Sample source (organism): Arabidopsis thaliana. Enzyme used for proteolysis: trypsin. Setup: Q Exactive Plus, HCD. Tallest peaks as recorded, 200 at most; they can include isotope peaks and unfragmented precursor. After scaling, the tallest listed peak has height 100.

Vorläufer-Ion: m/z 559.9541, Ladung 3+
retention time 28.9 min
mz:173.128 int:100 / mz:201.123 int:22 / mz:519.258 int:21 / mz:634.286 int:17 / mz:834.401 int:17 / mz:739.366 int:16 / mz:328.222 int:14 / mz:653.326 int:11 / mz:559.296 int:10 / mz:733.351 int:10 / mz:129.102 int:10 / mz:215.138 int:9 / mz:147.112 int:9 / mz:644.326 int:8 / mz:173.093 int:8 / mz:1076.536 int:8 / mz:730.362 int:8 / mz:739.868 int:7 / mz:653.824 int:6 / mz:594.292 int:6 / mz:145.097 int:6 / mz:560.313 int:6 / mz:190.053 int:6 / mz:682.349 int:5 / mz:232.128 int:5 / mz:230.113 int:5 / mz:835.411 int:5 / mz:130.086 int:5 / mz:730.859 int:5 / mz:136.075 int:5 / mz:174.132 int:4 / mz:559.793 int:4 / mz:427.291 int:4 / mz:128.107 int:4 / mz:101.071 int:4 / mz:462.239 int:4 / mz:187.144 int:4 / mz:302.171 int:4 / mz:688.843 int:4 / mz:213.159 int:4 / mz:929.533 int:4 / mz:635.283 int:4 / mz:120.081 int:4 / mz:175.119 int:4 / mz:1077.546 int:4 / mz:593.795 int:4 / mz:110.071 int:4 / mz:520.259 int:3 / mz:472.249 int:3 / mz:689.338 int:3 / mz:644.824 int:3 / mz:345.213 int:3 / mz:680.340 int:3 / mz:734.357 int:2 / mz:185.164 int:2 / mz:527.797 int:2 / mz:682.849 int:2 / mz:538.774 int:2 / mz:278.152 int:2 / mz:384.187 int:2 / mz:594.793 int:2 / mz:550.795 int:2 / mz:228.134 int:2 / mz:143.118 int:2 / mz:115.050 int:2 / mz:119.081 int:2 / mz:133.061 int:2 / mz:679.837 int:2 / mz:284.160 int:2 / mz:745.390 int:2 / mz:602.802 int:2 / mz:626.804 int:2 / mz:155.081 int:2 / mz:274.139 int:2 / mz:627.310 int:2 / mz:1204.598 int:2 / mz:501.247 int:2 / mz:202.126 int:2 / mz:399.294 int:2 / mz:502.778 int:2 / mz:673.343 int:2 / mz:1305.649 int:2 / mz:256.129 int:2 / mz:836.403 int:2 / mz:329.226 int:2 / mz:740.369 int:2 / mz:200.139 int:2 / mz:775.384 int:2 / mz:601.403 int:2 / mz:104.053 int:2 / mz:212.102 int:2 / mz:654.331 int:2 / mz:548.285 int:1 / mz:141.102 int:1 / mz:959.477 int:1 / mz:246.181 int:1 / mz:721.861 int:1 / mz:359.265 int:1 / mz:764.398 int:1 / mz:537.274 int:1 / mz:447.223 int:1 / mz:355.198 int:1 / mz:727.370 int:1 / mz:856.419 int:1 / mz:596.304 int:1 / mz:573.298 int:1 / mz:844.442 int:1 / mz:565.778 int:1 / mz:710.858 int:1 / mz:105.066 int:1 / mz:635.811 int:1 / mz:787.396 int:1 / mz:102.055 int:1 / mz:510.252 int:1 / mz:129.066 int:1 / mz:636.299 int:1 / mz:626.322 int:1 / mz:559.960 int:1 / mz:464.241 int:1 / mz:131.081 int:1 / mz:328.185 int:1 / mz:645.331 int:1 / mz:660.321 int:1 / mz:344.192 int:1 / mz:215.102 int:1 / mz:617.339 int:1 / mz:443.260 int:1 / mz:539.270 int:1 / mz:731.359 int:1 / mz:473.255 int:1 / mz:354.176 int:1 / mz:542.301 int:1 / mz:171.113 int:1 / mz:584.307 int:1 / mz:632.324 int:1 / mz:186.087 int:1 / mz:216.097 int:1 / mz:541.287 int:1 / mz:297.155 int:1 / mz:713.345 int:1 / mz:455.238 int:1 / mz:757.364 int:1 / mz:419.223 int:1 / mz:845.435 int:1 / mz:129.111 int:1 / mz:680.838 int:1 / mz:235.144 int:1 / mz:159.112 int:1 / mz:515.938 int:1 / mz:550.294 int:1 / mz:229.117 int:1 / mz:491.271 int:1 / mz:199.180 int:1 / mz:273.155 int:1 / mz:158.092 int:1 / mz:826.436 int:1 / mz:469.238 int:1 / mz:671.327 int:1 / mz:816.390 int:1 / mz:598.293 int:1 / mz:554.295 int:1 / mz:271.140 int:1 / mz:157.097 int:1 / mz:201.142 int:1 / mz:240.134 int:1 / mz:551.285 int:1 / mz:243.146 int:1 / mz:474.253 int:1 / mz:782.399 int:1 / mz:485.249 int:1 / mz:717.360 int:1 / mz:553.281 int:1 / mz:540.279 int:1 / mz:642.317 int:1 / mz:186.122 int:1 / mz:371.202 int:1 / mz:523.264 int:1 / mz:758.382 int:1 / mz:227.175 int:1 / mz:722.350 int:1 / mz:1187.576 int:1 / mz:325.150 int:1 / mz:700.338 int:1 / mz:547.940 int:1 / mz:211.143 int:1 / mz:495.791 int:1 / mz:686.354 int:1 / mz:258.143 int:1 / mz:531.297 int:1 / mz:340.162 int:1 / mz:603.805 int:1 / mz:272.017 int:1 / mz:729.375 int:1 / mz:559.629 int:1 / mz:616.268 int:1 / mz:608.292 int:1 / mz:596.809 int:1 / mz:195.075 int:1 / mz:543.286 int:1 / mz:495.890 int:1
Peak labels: 101.071 (imm Q); 104.053 (imm M); 129.102 (y1-H2O+); 130.086 (y1-NH3+); 145.097 (internal TA-CO); 147.112 (y1+); 155.081 (internal GP); 173.093 (internal TA); 173.128 (a2+); 174.132 (a2+ isotope); 187.144 (internal IT-CO); 201.123 (b2+); 202.126 (b2+ isotope); 212.102 (internal TQ-H2O); 215.102 (internal VD); 215.138 (internal IT); 230.113 (internal TQ); 256.129 (internal TAT-H2O); 274.139 (internal TAT); 278.152 (y2+); 284.160 (b3-H2O+); 302.171 (b3+); 344.192 (internal K[+114.0429]T); 355.198 (b4-H2O+); 371.202 (internal QK[+114.0429]); 443.260 (internal K[+114.0429]TV); 462.239 (y4+); 472.249 (internal TQK[+114.0429]); 473.255 (internal TQK[+114.0429] isotope); 501.247 (y5-H2O+); 519.258 (y5+); 520.259 (y5+ isotope); 538.774 (y9++); 543.286 (internal ATQK[+114.0429]); 573.298 (internal TQK[+114.0429]T); 584.307 (b6-H2O+); 593.795 (y10-H2O++); 594.292 (y10-NH3++); 594.793 (y10-NH3++ isotope); 602.802 (y10++); 616.268 (y6-H2O+); 634.286 (y6+); 635.283 (y6+ isotope); 644.326 (y11-H2O++); 644.824 (y11-H2O++ isotope); 645.331 (y11-H2O++ 2nd isotope); 653.326 (y11++); 653.824 (y11++ isotope); 654.331 (y11++ 2nd isotope); 679.837 (y12-H2O++); 680.340 (y12-H2O++ isotope); 680.838 (y12-H2O++ 2nd isotope); 688.843 (y12++); 730.362 (y13-H2O++); 730.859 (y13-H2O++ isotope); 731.359 (y13-H2O++ 2nd isotope); 733.351 (y7+); 734.357 (y7+ isotope); 739.366 (y13++); 739.868 (y13++ isotope); 740.369 (y13++ 2nd isotope); 757.364 (b14-H2O++); 787.396 (y14-NH3++); 816.390 (y8-H2O+); 826.436 (b7-H2O+); 834.401 (y8+); 835.411 (y8+ isotope); 844.442 (b7+); 1076.536 (y9+); 1077.546 (y9+ isotope); 1187.576 (y10-NH3+); 1204.598 (y10+); 1305.649 (y11+)
Proposed peptide: SITATQK[+114.0429]TVDGPSMK, probability 99%
Modified residues: a diglycine remnant of ubiquitin on K7
Formula: C69H120N20O26S
Matched intensity: 66%
Backbone bonds with an ion: 12 of 14
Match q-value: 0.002
Measured neutral mass: 1676.840 Da
Specificity: one end was not made by the enzyme
Order not shown by the fragments: S1-I2, P12-S13